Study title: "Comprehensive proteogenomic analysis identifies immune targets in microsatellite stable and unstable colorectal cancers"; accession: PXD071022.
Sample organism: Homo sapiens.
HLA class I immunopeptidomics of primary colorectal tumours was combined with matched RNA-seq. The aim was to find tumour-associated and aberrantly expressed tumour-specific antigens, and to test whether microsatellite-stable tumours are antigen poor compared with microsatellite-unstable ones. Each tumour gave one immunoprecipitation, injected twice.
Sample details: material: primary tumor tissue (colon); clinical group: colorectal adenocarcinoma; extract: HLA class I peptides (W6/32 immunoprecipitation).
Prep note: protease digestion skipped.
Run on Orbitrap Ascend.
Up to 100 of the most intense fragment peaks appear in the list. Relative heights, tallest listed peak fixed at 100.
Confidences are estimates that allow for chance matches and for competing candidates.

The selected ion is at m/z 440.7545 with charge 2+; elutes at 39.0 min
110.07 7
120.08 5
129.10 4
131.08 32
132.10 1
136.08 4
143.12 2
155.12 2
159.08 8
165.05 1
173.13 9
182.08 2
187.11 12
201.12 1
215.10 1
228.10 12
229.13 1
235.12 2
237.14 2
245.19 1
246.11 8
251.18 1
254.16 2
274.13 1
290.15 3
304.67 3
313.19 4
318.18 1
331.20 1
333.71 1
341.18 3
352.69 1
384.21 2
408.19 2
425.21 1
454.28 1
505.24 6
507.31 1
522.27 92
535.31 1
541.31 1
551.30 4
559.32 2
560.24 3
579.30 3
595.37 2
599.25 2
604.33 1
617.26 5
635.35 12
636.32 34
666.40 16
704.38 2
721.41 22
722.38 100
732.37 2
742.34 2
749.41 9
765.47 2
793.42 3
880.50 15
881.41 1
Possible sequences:
1. DVARHGIL: high, 99%
Mods: none; Theoretical neutral mass: 879.4926 Da; Mass error: +2.0 ppm; Share of listed intensity explained: 28%; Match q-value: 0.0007; Protein match: Rho GTPase-activating protein 8 (ARHGAP8, P85298); Position in protein: 16-23; Species: Homo sapiens
Fragment matches: 110.07 immonium H, 132.10 y1, 187.11 a2, 215.10 b2, 245.19 y2, 290.15 b5 2+, 333.71 y6 2+, 425.21 b4-NH3, 551.30 a5, 579.30 b5, 595.37 y5, 636.32 b6, 666.40 y6, 721.41 a7, 749.41 b7, 765.47 y7, 880.50 prec